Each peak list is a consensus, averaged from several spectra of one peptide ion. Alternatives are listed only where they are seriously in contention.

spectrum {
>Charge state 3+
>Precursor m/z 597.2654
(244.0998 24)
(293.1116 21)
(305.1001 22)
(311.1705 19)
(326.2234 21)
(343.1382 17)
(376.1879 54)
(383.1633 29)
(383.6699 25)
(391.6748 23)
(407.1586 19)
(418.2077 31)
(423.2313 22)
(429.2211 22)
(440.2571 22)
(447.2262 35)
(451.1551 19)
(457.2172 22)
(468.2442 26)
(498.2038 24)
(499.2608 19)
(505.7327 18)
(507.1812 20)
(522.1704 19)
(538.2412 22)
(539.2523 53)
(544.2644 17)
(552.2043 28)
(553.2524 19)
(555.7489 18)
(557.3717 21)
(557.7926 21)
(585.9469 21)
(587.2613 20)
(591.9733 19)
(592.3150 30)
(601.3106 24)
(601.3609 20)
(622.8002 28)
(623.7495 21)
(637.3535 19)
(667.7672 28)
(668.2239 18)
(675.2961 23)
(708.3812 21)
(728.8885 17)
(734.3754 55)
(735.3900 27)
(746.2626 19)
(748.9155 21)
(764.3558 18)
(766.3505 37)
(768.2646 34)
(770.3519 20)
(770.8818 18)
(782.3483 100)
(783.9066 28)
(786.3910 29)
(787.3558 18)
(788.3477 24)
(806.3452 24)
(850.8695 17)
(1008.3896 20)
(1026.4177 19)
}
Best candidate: LVSWYDN[Deamidated]EWGYSNR
Confidence: fairly high
Mods: deamidation on N7
Explained intensity: 23%
Bonds covered: 4 of 13
Order not shown by the fragments: L1-D6, N7-E8, W9-G10, S12-R14
Peak annotations: 376.1879: y3 | 539.2523: y4 | 782.3483: y6 | 391.6748: y6(2+) | 1026.4177: y8 | 764.3558: b6 | 383.1633: y6-NH3(2+) | 1008.3896: y8-H2O | 552.2043: int(SWYD) | 383.6699: y6-NH3(2+) iso1

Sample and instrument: This sample is of Zea mays origin. Peptides were fragmented with CID.